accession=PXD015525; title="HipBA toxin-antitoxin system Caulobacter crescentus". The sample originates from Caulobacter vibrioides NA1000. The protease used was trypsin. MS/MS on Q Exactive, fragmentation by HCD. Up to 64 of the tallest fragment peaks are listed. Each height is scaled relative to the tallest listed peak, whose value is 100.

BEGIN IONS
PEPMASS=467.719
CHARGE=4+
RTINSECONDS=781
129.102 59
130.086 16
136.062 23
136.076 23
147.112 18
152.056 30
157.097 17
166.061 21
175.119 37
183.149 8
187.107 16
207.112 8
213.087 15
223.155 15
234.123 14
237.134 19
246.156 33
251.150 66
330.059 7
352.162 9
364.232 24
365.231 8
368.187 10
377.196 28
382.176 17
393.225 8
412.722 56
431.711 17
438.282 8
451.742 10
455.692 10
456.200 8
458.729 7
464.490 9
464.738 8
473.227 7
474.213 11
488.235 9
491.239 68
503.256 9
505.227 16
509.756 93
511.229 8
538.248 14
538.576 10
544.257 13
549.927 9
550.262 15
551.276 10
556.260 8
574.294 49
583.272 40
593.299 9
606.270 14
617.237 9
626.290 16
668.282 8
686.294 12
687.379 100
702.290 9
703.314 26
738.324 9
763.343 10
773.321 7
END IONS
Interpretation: GVVHAGREPDM[Oxidation]PDNMAR (0.99)
Mods: oxidation on M11; Formula: C75H122N26O26S2; Protein: NADP-dependent malic enzyme (CCNA_02704, A0A0H3CCV7); Residues: 223-239; Precursor neutral mass: 1866.847 Da; Residues the ladder does not order: G1-V2, V3-H4, A5-D10
Assigned peaks: y1 (175.119); y2 (246.156); y3 (377.196); y4 (491.239); y5 (606.270); y6 (703.314); y6^2 (352.162); y13^2 (738.324); b2 (157.097); b4 (393.225); b10^2 (509.756); b11^2 (583.272); y4-18 (473.227); y4-17 (474.213); y6-17 (686.294); a2 (129.102); a4 (365.231)